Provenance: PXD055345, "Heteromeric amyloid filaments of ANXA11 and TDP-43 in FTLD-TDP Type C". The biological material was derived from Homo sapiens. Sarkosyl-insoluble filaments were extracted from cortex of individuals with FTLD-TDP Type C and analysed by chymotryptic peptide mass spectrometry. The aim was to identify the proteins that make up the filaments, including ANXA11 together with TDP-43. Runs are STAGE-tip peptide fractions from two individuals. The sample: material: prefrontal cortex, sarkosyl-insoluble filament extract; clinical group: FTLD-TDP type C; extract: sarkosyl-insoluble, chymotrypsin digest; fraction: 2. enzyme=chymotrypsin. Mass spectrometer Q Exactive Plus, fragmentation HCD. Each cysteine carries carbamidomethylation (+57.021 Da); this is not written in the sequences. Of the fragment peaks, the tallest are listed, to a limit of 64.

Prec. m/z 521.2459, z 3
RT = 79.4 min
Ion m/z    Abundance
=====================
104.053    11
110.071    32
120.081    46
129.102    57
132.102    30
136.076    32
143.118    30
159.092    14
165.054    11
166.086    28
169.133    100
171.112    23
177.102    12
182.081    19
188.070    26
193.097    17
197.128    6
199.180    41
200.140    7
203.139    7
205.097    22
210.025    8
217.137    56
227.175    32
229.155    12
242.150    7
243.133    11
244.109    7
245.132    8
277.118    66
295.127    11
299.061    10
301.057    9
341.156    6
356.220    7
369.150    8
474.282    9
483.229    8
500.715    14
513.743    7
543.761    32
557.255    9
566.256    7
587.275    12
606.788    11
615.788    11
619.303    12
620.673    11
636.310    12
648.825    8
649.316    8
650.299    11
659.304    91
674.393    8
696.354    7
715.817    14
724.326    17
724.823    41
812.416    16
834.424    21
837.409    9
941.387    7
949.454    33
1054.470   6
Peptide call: LMSGSHDCSLRLW, probability 70%; or LMSGSHDCSIRLW, probability 25%
Measured neutral mass: 1560.716 Da
Peaks accounted for under the best match: 104.053 -> imm(M) | 110.071 -> imm(H) | 159.092 -> imm(W) | 205.097 -> y1 | 217.137 -> a2 | 245.132 -> b2 | 369.150 -> int. SGSH | 474.282 -> y3 | 543.761 -> y8++ | 587.275 -> y9++ | 606.788 -> y10-H2O++ | 615.788 -> y10++ | 650.299 -> y11-H2O++ | 659.304 -> y11++ | 674.393 -> y5 | 715.817 -> y12-H2O++ | 724.823 -> y12++ | 834.424 -> y6 | 949.454 -> y7